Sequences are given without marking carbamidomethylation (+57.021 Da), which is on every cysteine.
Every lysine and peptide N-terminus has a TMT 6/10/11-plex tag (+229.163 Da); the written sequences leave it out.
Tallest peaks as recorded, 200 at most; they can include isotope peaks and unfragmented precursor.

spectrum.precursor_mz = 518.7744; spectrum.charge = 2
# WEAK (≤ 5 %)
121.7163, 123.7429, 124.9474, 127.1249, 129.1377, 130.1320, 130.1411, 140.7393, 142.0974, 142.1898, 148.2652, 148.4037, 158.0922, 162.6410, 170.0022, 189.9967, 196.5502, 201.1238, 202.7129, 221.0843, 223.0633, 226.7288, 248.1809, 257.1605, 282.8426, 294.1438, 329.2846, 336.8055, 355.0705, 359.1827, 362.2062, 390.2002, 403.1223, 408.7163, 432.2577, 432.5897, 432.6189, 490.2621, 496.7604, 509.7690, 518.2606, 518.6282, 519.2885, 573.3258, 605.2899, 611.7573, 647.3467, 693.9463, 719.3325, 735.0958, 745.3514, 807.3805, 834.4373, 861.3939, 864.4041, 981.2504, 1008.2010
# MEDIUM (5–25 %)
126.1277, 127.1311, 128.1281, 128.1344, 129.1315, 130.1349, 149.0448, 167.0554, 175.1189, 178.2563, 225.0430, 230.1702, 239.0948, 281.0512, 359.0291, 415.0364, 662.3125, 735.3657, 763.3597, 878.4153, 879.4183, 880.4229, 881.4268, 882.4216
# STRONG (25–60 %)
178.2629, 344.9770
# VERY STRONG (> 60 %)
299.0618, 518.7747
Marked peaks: 175.1189: y1+ +R, 432.2577: y4+ +GTV, 647.3467: y6+ +QS, 390.2002: b1+ +C, 605.2899: b3+ +QS, 662.3125: b4+ +G, 763.3597: b5+ +T, 158.0922: y1-NH3+, 257.1605: y2-NH3+, 745.3514: b5-H2O+, 362.2062: a1+, 490.2621: a2+, 735.3657: a5+, 509.7690: parent-H2O++, 518.7747: parent++, 230.1702: intact tag, 126.1277: reporter, 127.1249: reporter, 127.1311: reporter, 128.1281: reporter, 128.1344: reporter, 129.1315: reporter, 129.1377: reporter, 130.1320: reporter, 130.1349: reporter, 130.1411: reporter
Candidates:
1. CQSGTVR - 0.90
Modified residues: only the fixed ones
Theoretical neutral mass: 1035.5334 Da
Explained intensity: 38%
Organism: Cricetulus griseus

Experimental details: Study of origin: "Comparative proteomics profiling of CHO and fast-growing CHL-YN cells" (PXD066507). The sample was obtained from Cricetulus griseus. Sample conditions: tmt channels: CHO-K1-IgG cells, CHL-YN-IgG cells, lung tissue (triplicates); fraction: 23. Proteolysis: trypsin. How were the spectra acquired? On Orbitrap Fusion Lumos, using HCD.